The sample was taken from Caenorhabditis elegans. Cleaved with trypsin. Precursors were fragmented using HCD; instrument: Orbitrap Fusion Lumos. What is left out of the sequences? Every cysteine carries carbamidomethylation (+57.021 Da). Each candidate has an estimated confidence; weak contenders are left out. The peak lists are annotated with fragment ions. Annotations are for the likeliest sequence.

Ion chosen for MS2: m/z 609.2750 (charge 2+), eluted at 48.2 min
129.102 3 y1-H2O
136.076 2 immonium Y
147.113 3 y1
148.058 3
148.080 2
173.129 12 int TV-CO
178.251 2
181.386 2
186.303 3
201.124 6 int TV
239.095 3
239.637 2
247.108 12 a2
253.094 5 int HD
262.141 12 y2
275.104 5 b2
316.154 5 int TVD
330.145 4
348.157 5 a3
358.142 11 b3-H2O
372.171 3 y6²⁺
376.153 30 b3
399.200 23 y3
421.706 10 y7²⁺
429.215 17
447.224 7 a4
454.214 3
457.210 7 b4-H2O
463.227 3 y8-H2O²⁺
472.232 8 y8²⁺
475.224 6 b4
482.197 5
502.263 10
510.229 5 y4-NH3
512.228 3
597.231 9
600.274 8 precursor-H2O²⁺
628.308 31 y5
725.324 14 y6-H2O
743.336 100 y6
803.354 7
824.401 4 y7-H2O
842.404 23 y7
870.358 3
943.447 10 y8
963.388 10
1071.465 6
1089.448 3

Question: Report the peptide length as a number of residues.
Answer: Peptide length = 10 residues.

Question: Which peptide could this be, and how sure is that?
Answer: [Gln->pyro-Glu]-QYTVDTQHDK (0.99)

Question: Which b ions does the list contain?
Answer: b2, b3 and b4.

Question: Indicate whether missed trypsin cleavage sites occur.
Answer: No site was missed.

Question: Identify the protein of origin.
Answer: 26S proteasome non-ATPase regulatory subunit 1 (rpn-2, Q18115), residues 512 to 521.